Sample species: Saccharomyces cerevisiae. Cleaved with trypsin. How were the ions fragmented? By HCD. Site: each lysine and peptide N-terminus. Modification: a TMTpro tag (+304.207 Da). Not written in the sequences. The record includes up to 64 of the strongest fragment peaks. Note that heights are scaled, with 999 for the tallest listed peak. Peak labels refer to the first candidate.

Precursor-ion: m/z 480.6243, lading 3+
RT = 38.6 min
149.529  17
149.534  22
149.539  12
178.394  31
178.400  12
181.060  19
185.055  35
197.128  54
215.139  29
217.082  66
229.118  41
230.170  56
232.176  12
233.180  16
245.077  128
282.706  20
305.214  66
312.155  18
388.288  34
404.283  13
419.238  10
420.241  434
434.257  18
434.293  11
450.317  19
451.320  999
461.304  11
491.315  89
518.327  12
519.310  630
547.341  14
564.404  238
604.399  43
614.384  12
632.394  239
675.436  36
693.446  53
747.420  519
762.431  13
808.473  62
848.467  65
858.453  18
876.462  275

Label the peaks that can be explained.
[(451.320, "y1 +K"), (564.404, "y2 +L"), (282.706, "y2²⁺"), (693.446, "y3 +E"), (808.473, "y4 +D"), (420.241, "b1 +D"), (519.310, "b2 +V"), (632.394, "b3 +L"), (747.420, "b4 +D"), (876.462, "b5 +E"), (434.293, "y1-NH3"), (675.436, "y3-H2O"), (614.384, "b3-H2O"), (858.453, "b5-H2O"), (491.315, "a2"), (604.399, "a3"), (848.467, "a5"), (217.082, "internal-DE-CO"), (229.118, "internal-LD"), (245.077, "internal-DE"), (305.214, "tag ion")]

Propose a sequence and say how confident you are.
DVLDELK (prob. 0.99)

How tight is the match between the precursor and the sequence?
A theoretical m/z of 480.6249 puts the error at -1.2 ppm.

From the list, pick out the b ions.
b1, b2, b3, b4 and b5.

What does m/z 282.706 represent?
The signal at m/z 282.706 is annotated y2²⁺: the last 2 residues (LK), charge 2+.